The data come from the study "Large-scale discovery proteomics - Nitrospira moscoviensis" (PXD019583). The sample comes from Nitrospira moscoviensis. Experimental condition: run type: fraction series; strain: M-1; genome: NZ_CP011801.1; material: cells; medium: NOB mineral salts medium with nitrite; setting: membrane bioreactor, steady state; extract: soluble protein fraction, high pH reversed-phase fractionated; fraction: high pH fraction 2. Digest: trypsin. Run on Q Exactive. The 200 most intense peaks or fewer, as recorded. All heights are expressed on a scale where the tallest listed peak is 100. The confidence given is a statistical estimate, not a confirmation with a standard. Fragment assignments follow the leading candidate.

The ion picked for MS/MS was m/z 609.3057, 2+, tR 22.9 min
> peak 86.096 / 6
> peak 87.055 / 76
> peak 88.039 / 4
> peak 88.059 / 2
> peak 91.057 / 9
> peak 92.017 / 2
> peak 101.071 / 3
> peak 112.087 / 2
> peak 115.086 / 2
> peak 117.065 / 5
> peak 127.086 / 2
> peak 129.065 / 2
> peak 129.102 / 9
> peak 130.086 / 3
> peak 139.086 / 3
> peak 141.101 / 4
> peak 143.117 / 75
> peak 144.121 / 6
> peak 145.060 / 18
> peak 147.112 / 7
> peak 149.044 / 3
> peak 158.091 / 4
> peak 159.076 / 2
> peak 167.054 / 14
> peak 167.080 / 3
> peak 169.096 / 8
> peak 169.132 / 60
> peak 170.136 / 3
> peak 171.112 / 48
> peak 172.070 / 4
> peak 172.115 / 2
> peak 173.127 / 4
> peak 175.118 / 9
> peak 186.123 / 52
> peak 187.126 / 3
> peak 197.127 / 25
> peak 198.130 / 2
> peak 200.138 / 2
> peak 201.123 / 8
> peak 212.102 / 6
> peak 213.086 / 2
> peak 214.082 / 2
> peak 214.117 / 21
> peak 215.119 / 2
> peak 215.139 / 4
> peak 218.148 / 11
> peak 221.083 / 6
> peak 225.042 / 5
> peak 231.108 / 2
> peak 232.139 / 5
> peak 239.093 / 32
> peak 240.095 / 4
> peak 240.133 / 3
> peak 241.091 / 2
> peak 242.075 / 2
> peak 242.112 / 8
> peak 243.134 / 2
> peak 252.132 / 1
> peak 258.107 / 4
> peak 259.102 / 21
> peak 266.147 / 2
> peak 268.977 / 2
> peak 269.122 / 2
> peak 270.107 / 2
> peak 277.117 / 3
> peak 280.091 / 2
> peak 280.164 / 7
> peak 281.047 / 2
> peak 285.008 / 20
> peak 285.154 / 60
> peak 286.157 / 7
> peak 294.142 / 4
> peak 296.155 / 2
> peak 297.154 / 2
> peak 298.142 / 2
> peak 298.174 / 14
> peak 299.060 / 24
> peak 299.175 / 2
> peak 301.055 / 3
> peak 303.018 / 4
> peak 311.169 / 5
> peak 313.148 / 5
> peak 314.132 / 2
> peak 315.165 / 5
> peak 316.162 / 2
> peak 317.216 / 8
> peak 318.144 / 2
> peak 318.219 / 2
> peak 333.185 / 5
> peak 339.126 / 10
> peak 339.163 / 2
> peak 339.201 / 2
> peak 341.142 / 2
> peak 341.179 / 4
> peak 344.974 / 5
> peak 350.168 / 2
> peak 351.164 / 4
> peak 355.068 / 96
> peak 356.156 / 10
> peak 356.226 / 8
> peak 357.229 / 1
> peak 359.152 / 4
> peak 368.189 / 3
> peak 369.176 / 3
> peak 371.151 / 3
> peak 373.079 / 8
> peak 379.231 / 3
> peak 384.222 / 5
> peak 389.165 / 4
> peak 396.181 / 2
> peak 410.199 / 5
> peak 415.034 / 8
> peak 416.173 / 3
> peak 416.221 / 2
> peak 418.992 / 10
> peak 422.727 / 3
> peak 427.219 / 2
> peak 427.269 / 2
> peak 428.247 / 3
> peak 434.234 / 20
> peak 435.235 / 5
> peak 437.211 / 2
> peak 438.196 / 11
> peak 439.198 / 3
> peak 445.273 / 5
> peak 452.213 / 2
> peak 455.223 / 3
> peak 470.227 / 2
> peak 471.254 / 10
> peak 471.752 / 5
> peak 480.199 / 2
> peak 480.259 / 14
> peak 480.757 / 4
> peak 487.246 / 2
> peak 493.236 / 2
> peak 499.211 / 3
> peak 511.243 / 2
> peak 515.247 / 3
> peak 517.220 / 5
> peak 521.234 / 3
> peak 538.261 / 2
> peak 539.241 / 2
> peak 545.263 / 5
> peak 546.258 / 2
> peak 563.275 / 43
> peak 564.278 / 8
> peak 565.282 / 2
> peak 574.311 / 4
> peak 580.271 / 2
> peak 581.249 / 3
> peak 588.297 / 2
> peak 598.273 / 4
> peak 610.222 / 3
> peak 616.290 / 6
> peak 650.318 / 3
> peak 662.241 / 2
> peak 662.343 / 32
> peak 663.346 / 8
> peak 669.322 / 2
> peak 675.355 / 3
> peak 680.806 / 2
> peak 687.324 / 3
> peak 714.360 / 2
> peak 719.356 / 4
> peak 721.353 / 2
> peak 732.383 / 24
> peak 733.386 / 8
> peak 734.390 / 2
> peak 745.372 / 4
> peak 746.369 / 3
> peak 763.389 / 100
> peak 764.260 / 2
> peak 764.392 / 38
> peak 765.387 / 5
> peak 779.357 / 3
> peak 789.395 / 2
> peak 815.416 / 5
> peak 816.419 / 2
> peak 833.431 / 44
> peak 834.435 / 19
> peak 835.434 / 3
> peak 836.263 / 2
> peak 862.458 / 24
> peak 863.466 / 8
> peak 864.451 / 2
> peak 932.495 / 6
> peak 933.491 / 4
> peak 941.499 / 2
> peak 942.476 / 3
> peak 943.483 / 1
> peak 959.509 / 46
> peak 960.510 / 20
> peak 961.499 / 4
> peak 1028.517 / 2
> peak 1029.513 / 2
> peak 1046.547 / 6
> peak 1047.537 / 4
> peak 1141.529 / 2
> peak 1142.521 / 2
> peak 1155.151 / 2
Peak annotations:
  175.12 y1
  232.14 y2
  333.19 y3
  434.23 y4
  563.28 y5
  662.34 y6
  763.39 y7
  862.46 y8
  959.51 y9
  480.26 y9^2
  145.06 b2
  259.10 b3
  356.16 b4
  455.22 b5
  158.09 y1-17
  316.16 y3-17
  416.22 y4-18
  545.26 y5-18
  745.37 y7-18
  422.73 y8-18^2
  941.50 y9-18
  942.48 y9-17
  471.25 y9-18^2
  241.09 b3-18
  242.08 b3-17
  339.13 b4-17
  437.21 b5-18
  438.20 b5-17
  538.26 b6-18
  539.24 b6-17
  117.07 a2
  231.11 a3
  269.12 internal GNP
  280.16 internal PVT-18
  298.17 internal PVT
  311.17 internal NPV
  368.19 internal GNPV
  389.17 internal ETTG
  87.06 imm(N)
  112.09 imm(R-17)
  88.06 imm(N) isotope
  299.18 internal PVT isotope
  435.24 y4 isotope
  439.20 b5-17 isotope
  471.75 y9-18^2 isotope
  480.76 y9^2 isotope
  564.28 y5 isotope
  565.28 y5 2nd isotope
  663.35 y6 isotope
  764.39 y7 isotope
  863.47 y8 isotope
  943.48 y9-17 isotope
  960.51 y9 isotope
Likeliest peptide: SGNPVTVETTGR
Est. probability: 0.99
Elemental formula: C49H84N16O20; Monoisotopic mass: 1216.6048 Da; Mass error: -6.5 ppm; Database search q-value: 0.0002; Source protein: Chorismate synthase (aroC, A0A0K2GA01); Protein positions: 308-319; Neutral mass: 1216.597 Da; Stretches of unproven order: S1-G2
Probable co-eluting peptide: AVNVTGTEQVAK, 2+, precursor 608.83. Ions: y1 147.11, b2 171.11, y2 218.15, b3 285.15, y3 317.22, b4 384.22, y4 445.27, y7 732.38, y8 833.43, y9 932.50, y10 1046.55